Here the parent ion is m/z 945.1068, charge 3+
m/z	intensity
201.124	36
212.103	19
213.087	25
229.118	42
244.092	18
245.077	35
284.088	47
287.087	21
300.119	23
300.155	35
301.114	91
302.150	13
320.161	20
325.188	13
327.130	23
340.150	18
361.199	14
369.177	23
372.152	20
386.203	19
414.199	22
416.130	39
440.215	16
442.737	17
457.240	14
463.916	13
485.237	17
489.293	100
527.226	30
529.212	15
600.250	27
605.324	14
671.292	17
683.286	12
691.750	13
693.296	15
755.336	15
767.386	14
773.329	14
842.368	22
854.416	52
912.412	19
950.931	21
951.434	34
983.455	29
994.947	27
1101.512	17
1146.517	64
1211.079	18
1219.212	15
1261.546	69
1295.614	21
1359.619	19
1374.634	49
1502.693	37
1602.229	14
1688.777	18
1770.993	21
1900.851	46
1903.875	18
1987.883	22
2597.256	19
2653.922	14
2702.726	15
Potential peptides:
1. GQDLAFTLSPDWQIDYESYDWRK (confidence 0.99)
Modifications: none
Molecular formula: C130H181N31O41
Monoisotopic mass: 2832.3031 Da
Matched intensity: 62%
Cleavages seen: 15 of 22
Protein match: Eukaryotic translation elongation factor 1 gamma (eef1g, A0A8C4GRE2)
Position in protein: 385-407
Annotated peaks:
| m/z | ion |
|---|---|
| 201.124 | internal LS |
| 213.087 | internal PD |
| 229.118 | internal DL |
| 244.092 | internal QD |
| 284.088 | b3-NH3+ |
| 300.119 | internal SPD |
| 300.155 | internal DLA |
| 301.114 | b3+ |
| 302.150 | internal AFT-H2O |
| 320.161 | internal AFT |
| 386.203 | a4+ |
| 414.199 | b4+ |
| 457.240 | a5+ |
| 485.237 | b5+ |
| 489.293 | y3+ |
| 527.226 | internal PDWQ |
| 755.336 | internal PDWQID |
| 767.386 | y5+ |
| 854.416 | y6+ |
| 950.931 | y14++ |
| 951.434 | y14++ M+1 |
| 983.455 | y7+ |
| 1101.512 | y17++ |
| 1146.517 | y8+ |
| 1261.546 | y9+ |
| 1374.634 | y10+ |
| 1502.693 | y11+ |
| 1688.777 | y12+ |
| 1900.851 | y14+ |
| 1987.883 | y15+ |

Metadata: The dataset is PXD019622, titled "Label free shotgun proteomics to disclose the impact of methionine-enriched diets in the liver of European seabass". The sample material stems from Dicentrarchus labrax. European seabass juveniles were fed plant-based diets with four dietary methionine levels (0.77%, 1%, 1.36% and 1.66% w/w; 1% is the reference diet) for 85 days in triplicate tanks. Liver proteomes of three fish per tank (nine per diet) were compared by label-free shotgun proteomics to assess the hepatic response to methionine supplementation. The peptides result from digestion with trypsin. Spectra from Q Exactive.